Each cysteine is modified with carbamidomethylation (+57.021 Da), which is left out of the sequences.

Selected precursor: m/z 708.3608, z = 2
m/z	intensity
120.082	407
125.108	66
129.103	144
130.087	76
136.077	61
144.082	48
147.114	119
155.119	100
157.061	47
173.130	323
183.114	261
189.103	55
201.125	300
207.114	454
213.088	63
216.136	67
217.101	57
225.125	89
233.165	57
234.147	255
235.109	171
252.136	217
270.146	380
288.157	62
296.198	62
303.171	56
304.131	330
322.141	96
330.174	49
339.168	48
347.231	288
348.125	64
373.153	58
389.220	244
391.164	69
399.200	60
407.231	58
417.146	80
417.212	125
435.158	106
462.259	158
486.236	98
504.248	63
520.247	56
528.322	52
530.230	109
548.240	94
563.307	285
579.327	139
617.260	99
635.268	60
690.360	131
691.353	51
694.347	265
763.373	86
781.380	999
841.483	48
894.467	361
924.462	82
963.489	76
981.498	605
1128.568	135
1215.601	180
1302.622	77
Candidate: LSSFSLSMTDLSK - near certain, 99%
Modified residues: none; Mass error: +4.0 ppm; Explained intensity: 74%; Taxon: Homo sapiens; Order not fixed by the main ion series: none
Fragment assignments: 147.11 is y1 +K; 234.15 is y2 +S; 347.23 is y3 +L; 462.26 is y4 +D; 563.31 is y5 +T; 694.35 is y6 +M; 781.38 is y7 +S; 894.47 is y8 +L; 981.50 is y9 +S; 1128.57 is y10 +F; 1215.60 is y11 +S; 1302.62 is y12 +S; 201.13 is b2 +LS; 288.16 is b3 +S; 129.10 is y1-18; 130.09 is y1-17; 216.14 is y2-18; 339.17 is y6-17(2+); 763.37 is y7-18; 963.49 is y9-18; 183.11 is b2-18; 270.15 is b3-18; 417.21 is b4-18; 504.25 is b5-18; 173.13 is a2; 207.11 is int SF-28; 217.10 is int SF-18; 235.11 is int SF; 304.13 is int SSF-18; 322.14 is int SSF; 348.13 is int MTD; 435.16 is int SMTD; 120.08 is immonium F

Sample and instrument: Sample origin: Homo sapiens. MS/MS fragmentation: HCD.